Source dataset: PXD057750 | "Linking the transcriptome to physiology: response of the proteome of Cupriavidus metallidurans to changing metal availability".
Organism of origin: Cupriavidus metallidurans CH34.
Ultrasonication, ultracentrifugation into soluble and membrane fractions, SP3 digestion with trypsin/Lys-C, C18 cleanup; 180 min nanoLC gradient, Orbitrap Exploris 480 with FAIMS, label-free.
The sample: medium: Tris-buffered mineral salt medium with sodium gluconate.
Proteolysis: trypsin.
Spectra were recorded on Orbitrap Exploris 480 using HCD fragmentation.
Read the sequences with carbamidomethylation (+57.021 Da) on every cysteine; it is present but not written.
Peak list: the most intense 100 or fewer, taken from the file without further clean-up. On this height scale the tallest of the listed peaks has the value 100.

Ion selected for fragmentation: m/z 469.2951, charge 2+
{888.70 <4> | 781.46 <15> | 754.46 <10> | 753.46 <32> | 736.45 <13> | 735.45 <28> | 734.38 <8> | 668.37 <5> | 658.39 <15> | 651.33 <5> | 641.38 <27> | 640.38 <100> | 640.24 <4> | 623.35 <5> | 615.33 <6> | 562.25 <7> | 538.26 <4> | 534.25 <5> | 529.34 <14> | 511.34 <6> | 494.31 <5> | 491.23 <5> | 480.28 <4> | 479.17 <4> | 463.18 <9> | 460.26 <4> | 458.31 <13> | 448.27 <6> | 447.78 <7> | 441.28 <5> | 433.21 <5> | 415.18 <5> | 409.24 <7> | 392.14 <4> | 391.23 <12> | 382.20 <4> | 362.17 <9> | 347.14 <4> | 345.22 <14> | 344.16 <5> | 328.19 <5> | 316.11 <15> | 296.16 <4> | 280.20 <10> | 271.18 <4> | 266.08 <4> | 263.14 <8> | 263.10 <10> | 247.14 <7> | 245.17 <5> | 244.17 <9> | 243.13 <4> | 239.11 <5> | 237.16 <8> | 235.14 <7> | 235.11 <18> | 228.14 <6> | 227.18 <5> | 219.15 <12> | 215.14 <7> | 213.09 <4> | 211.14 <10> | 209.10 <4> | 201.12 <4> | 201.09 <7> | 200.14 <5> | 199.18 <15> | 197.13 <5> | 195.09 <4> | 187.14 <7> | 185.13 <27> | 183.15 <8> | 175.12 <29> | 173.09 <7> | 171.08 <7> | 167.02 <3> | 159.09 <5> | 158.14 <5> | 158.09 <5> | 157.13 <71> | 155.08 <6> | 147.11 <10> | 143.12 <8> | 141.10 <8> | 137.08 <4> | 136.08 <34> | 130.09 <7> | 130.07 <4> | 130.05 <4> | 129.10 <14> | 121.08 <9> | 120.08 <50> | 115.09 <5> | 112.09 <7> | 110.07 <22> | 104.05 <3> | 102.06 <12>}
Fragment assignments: 175.12 y1, 345.22 y3, 458.31 y4, 529.34 y5, 640.38 y6, 753.46 y7, 185.13 b2, 409.24 b4, 480.28 b5, 158.09 y1-NH3, 271.18 y2-NH3, 328.19 y3-NH3, 441.28 y4-NH3, 623.35 y6-NH3, 735.45 y7-H2O, 280.20 b3-H2O, 391.23 b4-H2O, 157.13 a2, 296.16 int(IE[Dehydrated]A), 112.09 imm. R-NH3, 158.14 a2 13C, 641.38 y6 13C, 736.45 y7-H2O 13C, 754.46 y7 13C
Candidates:
1. ALIE[Dehydrated]ALGLR 85%
2. another sequence or form 15%
PTMs: dehydration on E4 | Molecular formula: C43H76N12O11 | Monoisotopic mass: 936.5757 Da | Cleavages seen: 6 of 8 | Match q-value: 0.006 | Protein match: Small ribosomal subunit protein uS15 (rpsO, Q1LPW9) | Position in protein: 80-88 | Species: Cupriavidus metallidurans | Residues whose order the peaks leave open: A1-L2, G7-L8